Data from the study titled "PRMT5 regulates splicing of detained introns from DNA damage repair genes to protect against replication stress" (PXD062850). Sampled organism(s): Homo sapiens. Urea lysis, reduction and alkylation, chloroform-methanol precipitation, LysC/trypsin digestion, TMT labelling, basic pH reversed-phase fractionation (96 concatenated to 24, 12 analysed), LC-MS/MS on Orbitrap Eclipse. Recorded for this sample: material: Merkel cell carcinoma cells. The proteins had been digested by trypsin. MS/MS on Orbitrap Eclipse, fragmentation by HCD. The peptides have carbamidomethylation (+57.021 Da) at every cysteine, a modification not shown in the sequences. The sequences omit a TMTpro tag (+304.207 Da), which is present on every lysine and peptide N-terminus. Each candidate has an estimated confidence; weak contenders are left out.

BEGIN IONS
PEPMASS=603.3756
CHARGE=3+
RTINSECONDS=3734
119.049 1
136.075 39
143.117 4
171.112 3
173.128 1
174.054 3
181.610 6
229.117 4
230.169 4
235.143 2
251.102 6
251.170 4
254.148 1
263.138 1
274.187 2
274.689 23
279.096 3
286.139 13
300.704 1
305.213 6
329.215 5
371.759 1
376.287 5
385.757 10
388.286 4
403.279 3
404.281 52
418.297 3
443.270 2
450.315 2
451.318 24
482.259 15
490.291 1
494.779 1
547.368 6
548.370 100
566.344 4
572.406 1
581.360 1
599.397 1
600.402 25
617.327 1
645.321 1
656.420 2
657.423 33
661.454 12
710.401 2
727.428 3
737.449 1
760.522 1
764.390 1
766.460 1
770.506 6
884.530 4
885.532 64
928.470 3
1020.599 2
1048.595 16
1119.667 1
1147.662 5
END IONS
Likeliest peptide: VPVGIDYVIPK
Assignment confidence: 0.99
Calculated monoisotopic mass: 1807.1105 Da | Precursor error: -3.0 ppm | Explained intensity: 84% | Cleavages seen: 9 of 10 | Protein match: Matrin-3 (MATR3, P43243) | Location: 788-798
Fragment annotation: y2 at 548.370, b6 at 885.532, b1 at 404.281, Y immonium at 136.075, b4 at 657.423, b3 at 600.402, y1 at 451.318, y2(2+) at 274.689, b7 at 1048.595, internal-PVGID at 482.259, internal-GID at 286.139, y3 at 661.454, b5 at 770.506, internal-DY-28 at 251.102, cleaved tag at 305.213, a1 at 376.287, b8 at 1147.662, internal-GI-28 at 143.117, internal-ID at 229.117, internal-DY at 279.096, internal-GI at 171.112, y6-18 at 1020.599, internal-YV-28 at 235.143, internal-PVGIDY at 645.321, y4 at 760.522, internal-PVG at 254.148, internal-YV at 263.138, a3 at 572.406, a8 at 1119.667